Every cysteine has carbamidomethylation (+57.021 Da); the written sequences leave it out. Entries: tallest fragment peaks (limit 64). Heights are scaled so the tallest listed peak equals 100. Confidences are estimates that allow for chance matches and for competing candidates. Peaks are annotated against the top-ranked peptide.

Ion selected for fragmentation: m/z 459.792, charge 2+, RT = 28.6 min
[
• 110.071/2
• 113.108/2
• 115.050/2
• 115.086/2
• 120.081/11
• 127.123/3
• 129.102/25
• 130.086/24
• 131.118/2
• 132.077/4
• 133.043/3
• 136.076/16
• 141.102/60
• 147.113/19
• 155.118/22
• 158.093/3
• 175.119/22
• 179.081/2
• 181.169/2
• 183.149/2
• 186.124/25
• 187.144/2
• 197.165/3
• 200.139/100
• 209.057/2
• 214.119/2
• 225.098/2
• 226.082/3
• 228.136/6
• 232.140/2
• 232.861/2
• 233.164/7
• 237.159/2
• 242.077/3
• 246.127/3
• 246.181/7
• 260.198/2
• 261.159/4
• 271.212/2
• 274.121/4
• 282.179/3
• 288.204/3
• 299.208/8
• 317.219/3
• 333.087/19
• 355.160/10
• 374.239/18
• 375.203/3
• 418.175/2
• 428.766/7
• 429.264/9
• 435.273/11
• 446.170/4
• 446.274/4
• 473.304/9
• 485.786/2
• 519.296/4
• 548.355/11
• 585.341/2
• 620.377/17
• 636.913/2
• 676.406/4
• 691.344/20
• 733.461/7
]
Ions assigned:
147.113  y1
260.198  y2
374.239  y3
473.304  y4
237.159  y4^2+
200.139  b2
446.274  b4
129.102  y1-H2O
130.086  y1-NH3
120.081  Imm-F
Leading candidate: KAFVVNIK
Conf.: 0.55
Runners-up: KAVFVNIK (0.35)
Two adjacent residues could be the other way round.
Neutral mass: 917.569 Da

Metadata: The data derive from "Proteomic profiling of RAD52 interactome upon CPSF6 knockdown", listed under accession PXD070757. Species of origin: Homo sapiens. The study maps proteins that co-purify with FLAG-tagged RAD52 in HEK293T cells and asks how the interactome changes when CPSF6 is depleted by shRNA. RAD52-FLAG pulldowns from CPSF6-knockdown and control-shRNA cells are compared, with an empty-vector FLAG pulldown as background control. Sample details: strain: HEK293T; material: cells; treatment: RAD52-FLAG bait; extract: anti-FLAG immunoprecipitation. Proteins were digested with trypsin. Fragment spectra were generated by HCD and measured on Q Exactive.